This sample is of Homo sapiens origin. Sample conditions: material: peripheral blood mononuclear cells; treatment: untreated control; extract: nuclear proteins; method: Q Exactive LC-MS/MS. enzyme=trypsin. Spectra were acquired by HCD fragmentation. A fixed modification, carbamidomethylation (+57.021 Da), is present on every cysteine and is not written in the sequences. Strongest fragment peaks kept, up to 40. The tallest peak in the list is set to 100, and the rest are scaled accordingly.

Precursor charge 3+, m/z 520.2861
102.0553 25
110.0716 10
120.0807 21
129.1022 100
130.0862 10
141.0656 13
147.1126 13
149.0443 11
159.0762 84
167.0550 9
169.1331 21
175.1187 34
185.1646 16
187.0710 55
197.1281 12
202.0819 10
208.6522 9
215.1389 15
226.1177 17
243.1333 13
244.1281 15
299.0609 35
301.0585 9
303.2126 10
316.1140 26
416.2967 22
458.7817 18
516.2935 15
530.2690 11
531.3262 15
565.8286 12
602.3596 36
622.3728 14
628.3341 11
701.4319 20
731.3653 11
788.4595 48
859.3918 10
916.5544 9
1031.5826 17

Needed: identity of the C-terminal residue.
Arginine (R).

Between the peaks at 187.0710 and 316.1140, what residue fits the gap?
Observed 129.0430, residue mass 129.0426, matched to glutamate (E).

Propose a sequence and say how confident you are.
DAELVDKSVADLKR [99%]

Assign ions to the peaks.
102.0553 immonium E
159.0762 a2
175.1187 y1
187.0710 b2
208.6522 y3^2+
215.1389 int EL-28
243.1333 int EL
244.1281 int DK
303.2126 y2
316.1140 b3
416.2967 y3
458.7817 y8^2+
516.2935 y9^2+
531.3262 y4
565.8286 y10^2+
602.3596 y5
622.3728 y11^2+
701.4319 y6
788.4595 y7
916.5544 y8
1031.5826 y9

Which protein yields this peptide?
Chromodomain-helicase-DNA-binding protein 2 (CHD2, O14647), residues 1159 to 1172.

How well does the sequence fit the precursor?
Using the theoretical m/z of 520.2860, one obtains an error of +0.2 ppm.